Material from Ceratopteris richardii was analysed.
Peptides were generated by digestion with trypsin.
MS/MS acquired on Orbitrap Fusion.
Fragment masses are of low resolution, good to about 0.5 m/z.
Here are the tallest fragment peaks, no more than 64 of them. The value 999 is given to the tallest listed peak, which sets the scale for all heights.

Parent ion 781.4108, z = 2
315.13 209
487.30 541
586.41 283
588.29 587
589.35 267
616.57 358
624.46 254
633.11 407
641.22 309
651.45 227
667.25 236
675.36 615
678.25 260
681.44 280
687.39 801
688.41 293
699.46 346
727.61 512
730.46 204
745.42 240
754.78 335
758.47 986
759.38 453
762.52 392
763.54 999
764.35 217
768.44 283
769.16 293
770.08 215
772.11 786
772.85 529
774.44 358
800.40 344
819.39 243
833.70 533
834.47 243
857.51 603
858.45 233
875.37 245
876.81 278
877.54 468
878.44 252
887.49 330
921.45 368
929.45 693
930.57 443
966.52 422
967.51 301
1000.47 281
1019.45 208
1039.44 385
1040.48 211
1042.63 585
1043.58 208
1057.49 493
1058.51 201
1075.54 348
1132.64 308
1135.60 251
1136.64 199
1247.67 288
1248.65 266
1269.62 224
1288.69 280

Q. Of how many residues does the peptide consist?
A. 14 residues in total.

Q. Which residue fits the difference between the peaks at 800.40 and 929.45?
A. The interval measures 129.05 and matches glutamate (E), residue mass 129.04.

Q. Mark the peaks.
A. y3 = 315.13; y6-H2O = 624.46; b5 = 633.11; y7-H2O = 681.44; y7 = 699.46; b6-NH3 = 745.42; b6 = 762.52; precursor-H2O^2+ = 772.11; y8 = 800.40; y9 = 929.45; y9 isotope = 930.57; b9 = 1019.45; y10 = 1042.63; y10 isotope = 1043.58; b10 = 1132.64; b11 = 1247.67; b11 isotope = 1248.65; y12 = 1269.62

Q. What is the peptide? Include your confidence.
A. YENLLETGVIDPAK [0.99]

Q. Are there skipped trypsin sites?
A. There are none.

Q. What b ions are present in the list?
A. b5, b6, b9, b10 and b11.